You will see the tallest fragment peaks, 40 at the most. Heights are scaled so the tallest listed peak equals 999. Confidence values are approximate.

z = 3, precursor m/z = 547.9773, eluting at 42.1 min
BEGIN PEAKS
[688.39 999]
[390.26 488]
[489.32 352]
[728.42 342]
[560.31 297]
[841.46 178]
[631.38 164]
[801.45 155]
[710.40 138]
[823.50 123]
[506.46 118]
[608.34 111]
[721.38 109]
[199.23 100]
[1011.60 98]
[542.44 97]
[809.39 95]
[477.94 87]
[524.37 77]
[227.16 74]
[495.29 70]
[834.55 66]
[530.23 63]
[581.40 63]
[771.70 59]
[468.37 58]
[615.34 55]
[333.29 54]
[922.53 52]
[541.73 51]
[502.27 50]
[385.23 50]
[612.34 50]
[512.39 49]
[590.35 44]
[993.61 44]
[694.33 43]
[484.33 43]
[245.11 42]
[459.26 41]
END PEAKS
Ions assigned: a2 = 199.23 | b2 = 227.16 | y3 = 333.29 | y4 = 390.26 | b9²⁺ = 477.94 | y5 = 489.32 | b10²⁺ or y11-H2O²⁺ = 506.46 | b5-H2O = 524.37 | y6 = 560.31 | y7 = 631.38 | y8 = 688.39 | b7-H2O = 710.40 | b7 = 728.42 | y9 = 801.45 | b8-H2O = 823.50 | b8 = 841.46 | b10-H2O = 993.61 | b10 = 1011.60
Sequence: IIESVADLLGAAVGASR, 99%
PTMs: none | Chemical formula: C71H124N20O24 | Theoretical neutral mass: 1640.9097 Da | Backbone bonds with an ion: 9 of 16 | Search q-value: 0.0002 | Measured neutral mass: 1640.910 Da

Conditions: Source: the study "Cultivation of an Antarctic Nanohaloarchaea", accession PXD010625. Recorded for this sample: run type: fraction series; organism: Candidatus Nanohaloarchaeum antarcticus with Halorubrum lacusprofundi (enrichment co-culture); material: cells (whole cell protein extract); extract: SDS-PAGE gel slice, in-gel trypsin digest; fraction: gel slice below 52 kDa. Digestion of the proteins employed trypsin. Acquisition instrument: Orbitrap Fusion Lumos. MS2 resolution: low (0.5 m/z tolerance).